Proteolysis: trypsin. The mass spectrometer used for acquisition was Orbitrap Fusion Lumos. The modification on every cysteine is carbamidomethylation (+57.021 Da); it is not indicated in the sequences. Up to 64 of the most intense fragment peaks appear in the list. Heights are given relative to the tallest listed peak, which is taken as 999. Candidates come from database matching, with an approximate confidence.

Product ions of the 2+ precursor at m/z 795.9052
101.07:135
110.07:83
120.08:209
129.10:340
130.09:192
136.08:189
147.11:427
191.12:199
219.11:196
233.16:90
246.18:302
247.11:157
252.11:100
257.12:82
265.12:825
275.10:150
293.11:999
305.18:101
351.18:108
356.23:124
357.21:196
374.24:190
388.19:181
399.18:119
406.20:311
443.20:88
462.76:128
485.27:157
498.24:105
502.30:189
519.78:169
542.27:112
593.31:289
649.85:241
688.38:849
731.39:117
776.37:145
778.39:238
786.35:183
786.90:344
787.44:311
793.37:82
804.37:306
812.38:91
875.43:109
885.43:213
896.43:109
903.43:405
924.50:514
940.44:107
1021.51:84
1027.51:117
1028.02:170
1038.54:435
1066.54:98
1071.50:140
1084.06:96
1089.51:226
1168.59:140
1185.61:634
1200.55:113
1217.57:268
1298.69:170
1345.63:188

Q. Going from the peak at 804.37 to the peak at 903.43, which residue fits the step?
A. It works out to 99.06, which fits valine (V) (residue mass 99.07).

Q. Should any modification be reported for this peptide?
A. Modifications to report: none.

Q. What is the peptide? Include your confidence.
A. EYIFNHVWQQVK
Certainty: confident

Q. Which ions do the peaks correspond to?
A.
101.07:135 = imm Q
110.07:83 = imm H
120.08:209 = imm F
129.10:340 = y1-H2O
130.09:192 = y1-NH3
136.08:189 = imm Y
147.11:427 = y1
191.12:199 = none
219.11:196 = none
233.16:90 = none
246.18:302 = y2
247.11:157 = none
252.11:100 = internal NH
257.12:82 = internal QQ
265.12:825 = a2
275.10:150 = b2-H2O
293.11:999 = b2
305.18:101 = none
351.18:108 = internal NHV
356.23:124 = y3-H2O
357.21:196 = y3-NH3
374.24:190 = y3
388.19:181 = b3-H2O
399.18:119 = internal FNH
406.20:311 = b3
443.20:88 = internal WQQ
462.76:128 = y7^2
485.27:157 = y4-NH3
498.24:105 = internal FNHV
502.30:189 = y4
519.78:169 = y8^2
542.27:112 = internal VWQQ
593.31:289 = y9^2
649.85:241 = y10^2
688.38:849 = y5
731.39:117 = y11^2
776.37:145 = a6
778.39:238 = none
786.35:183 = b6-H2O
786.90:344 = precursor-H2O^2
787.44:311 = y6
793.37:82 = none
804.37:306 = b6
812.38:91 = none
875.43:109 = none
885.43:213 = b7-H2O
896.43:109 = none
903.43:405 = b7
924.50:514 = y7
940.44:107 = none
1021.51:84 = y8-NH3
1027.51:117 = none
1028.02:170 = none
1038.54:435 = y8
1066.54:98 = none
1071.50:140 = b8-H2O
1084.06:96 = none
1089.51:226 = b8
1168.59:140 = y9-NH3
1185.61:634 = y9
1200.55:113 = b9-NH3
1217.57:268 = b9
1298.69:170 = y10
1345.63:188 = b10

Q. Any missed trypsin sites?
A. Count: 0.

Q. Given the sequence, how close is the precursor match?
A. We calculate m/z 795.9068, so the error is -2.0 ppm.

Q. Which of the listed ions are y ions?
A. y1, y2, y3, y4, y5, y6, y7, y8, y9, y10 and y11.